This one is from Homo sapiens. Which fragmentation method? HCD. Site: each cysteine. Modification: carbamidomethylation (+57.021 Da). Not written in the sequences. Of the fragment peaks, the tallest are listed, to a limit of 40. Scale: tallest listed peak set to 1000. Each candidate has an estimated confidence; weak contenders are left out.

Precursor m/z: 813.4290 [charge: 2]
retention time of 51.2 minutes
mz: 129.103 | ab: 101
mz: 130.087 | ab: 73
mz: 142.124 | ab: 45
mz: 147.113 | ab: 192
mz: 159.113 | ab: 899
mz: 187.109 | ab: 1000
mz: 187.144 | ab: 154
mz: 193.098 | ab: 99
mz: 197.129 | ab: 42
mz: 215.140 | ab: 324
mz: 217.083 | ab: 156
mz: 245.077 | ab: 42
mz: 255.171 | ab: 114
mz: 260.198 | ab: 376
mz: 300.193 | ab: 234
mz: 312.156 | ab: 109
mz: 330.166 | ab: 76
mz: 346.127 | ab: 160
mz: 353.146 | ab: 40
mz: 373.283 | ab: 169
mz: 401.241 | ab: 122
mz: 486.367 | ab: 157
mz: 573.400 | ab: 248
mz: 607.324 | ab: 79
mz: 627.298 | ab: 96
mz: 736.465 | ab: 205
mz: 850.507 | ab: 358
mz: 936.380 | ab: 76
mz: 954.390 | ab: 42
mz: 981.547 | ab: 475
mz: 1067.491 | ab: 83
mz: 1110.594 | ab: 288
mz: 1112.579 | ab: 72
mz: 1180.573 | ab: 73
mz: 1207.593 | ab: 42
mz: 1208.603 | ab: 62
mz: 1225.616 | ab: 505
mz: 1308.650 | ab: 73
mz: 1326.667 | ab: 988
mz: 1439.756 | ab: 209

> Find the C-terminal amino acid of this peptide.
Lysine, i.e. K.

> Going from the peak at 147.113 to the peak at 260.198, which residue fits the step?
The separation is 113.085, consistent with leucine or isoleucine (L/I) at residue mass 113.084.

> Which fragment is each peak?
- 129.103: y1-H2O
- 130.087: y1-NH3
- 147.113: y1
- 159.113: a2
- 187.109: b2
- 187.144: int(IT-CO)
- 197.129: int(IT-H2O)
- 215.140: int(IT)
- 217.083: int(TD)
- 245.077: int(DE)
- 260.198: y2
- 300.193: b3
- 312.156: int(ITD-H2O)
- 330.166: int(ITD)
- 346.127: int(TDE)
- 373.283: y3
- 401.241: b4
- 486.367: y4
- 573.400: y5
- 627.298: b6-H2O
- 736.465: y6
- 850.507: y7
- 981.547: y8
- 1110.594: y9
- 1208.603: y10-NH3
- 1225.616: y10
- 1308.650: y11-H2O
- 1326.667: y11
- 1439.756: y12

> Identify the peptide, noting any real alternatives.
  SVITDEMNYSLILK (confident, 99%)

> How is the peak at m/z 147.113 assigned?
Identity of m/z 147.113: y1 - the last residue (K), charge 1+.

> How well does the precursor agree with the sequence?
By calculation the m/z is 813.4264, which means an error of +3.2 ppm.